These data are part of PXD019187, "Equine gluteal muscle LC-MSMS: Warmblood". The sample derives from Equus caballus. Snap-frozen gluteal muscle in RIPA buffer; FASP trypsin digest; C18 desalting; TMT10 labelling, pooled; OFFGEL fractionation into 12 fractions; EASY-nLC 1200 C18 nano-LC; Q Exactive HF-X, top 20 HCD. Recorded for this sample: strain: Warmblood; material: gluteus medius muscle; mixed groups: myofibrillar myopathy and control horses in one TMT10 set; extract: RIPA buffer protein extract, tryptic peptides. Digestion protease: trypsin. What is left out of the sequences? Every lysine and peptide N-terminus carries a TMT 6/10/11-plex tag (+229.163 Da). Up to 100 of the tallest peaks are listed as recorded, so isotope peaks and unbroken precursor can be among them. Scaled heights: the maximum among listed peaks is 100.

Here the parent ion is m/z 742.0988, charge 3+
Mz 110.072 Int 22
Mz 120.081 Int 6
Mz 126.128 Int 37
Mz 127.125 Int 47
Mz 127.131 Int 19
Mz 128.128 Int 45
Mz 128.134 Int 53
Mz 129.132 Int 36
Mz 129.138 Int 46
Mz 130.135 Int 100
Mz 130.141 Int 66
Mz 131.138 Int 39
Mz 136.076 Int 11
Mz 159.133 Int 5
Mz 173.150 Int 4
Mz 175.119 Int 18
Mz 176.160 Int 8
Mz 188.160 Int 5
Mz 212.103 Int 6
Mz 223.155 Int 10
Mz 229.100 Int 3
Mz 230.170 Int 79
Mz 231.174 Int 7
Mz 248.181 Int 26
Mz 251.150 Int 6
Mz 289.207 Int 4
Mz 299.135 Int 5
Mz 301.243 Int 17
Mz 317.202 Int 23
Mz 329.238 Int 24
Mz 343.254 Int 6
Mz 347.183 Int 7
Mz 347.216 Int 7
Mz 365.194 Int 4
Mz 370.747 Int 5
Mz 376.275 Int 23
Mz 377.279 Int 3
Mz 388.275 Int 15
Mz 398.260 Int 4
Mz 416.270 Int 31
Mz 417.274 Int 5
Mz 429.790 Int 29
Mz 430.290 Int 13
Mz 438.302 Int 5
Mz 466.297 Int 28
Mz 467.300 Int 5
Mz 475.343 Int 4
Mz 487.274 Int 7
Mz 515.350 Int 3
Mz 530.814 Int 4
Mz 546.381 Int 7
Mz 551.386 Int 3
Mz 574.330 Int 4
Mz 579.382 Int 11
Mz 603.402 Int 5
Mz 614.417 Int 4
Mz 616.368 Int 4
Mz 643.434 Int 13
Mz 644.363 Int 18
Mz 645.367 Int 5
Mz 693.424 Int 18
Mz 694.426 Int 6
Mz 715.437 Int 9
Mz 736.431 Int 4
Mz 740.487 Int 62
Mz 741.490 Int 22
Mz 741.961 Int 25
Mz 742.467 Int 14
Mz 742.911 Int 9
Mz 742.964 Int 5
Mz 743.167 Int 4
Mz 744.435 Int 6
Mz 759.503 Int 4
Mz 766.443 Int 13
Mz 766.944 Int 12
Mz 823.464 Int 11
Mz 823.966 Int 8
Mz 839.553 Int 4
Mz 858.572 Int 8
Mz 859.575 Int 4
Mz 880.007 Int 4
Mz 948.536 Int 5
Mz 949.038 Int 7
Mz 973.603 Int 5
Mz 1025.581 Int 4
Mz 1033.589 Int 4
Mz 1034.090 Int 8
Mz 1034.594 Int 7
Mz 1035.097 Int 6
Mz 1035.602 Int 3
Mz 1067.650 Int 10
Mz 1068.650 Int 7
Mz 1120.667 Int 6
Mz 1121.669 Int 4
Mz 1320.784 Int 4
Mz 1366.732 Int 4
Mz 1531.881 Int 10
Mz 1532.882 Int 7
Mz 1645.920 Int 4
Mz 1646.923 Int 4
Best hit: VHINPNSLFDVQVKR (confidence 0.99)
Modifications: only the fixed ones; Elemental formula: C95[13C]8H168N26[15N]2O26; Calculated mass: 2223.2894 Da; Precursor mass error: -6.6 ppm; Order not fixed by the main ion series: P5-N6, S7-L8, Q12-K14
Interpreted peaks: 175.119 -> y1, 759.503 -> y4, 858.572 -> y5, 429.790 -> y5 2+, 973.603 -> y6, 1120.667 -> y7, 1320.784 -> y9, 1531.881 -> y11, 766.443 -> y11 2+, 1645.920 -> y12, 823.464 -> y12 2+, 880.007 -> y13 2+, 948.536 -> y14 2+, 329.238 -> b1, 466.297 -> b2, 579.382 -> b3, 693.424 -> b4, 347.216 -> b4 2+, 1366.732 -> b10, 515.350 -> y2-NH3, 614.417 -> y3-NH3, 741.490 -> y4-H2O, 487.274 -> b7-H2O 2+, 301.243 -> a1, 438.302 -> a2, 551.386 -> a3, 736.431 -> parent-NH3 3+, 299.135 -> int(PNS), 365.194 -> int(HIN), 110.072 -> Imm-H, 120.081 -> Imm-F, 230.170 -> whole tag, 126.128 -> tag reporter, 127.125 -> tag reporter, 127.131 -> tag reporter, 128.128 -> tag reporter, 128.134 -> tag reporter, 129.132 -> tag reporter, 129.138 -> tag reporter, 130.135 -> tag reporter, 130.141 -> tag reporter, 131.138 -> tag reporter, 231.174 -> whole tag isotope, 430.290 -> y5 2+ isotope, 467.300 -> b2 isotope, 694.426 -> b4 isotope, 766.944 -> y11 2+ isotope, 823.966 -> y12 2+ isotope, 859.575 -> y5 isotope, 949.038 -> y14 2+ isotope, 1121.669 -> y7 isotope, 1532.882 -> y11 isotope, 1646.923 -> y12 isotope